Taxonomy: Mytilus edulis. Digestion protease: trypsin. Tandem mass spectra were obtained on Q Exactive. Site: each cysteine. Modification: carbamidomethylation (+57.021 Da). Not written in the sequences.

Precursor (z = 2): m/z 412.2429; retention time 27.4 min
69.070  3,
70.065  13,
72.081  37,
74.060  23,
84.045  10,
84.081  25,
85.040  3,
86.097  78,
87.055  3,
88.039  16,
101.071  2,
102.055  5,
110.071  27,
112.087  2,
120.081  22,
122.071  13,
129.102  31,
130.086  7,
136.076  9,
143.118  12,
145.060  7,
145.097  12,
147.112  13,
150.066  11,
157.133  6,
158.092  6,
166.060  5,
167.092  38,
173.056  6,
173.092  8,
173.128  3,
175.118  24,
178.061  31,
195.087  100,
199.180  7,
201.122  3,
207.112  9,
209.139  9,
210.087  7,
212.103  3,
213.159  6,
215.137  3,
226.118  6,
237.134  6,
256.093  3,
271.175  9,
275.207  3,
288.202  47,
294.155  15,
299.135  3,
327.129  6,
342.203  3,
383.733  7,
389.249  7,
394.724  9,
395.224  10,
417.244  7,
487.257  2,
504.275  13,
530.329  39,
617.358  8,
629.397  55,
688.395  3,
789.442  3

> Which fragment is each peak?
| m/z | ion |
|---|---|
| 175.12 | y1 +R |
| 288.20 | y2 +I |
| 417.24 | y3 +E |
| 530.33 | y4 +L |
| 629.40 | y5 +V |
| 383.73 | y6²⁺ +H |
| 195.09 | b2 +GH |
| 294.16 | b3 +V |
| 158.09 | y1-NH3 |
| 271.18 | y2-NH3 |
| 167.09 | a2 |
| 209.14 | internal-HV-CO |
| 213.16 | internal-VL |
| 237.13 | internal-HV |
| 342.20 | internal-VLE |
| 72.08 | imm. V |
| 84.05 | imm. E-H2O |
| 86.10 | imm. L/I |
| 102.06 | imm. E |
| 110.07 | imm. H |
| 112.09 | imm. R-NH3 |

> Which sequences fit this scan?
GHVLEIR
Probability: 99%

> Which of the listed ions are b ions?
b2 and b3.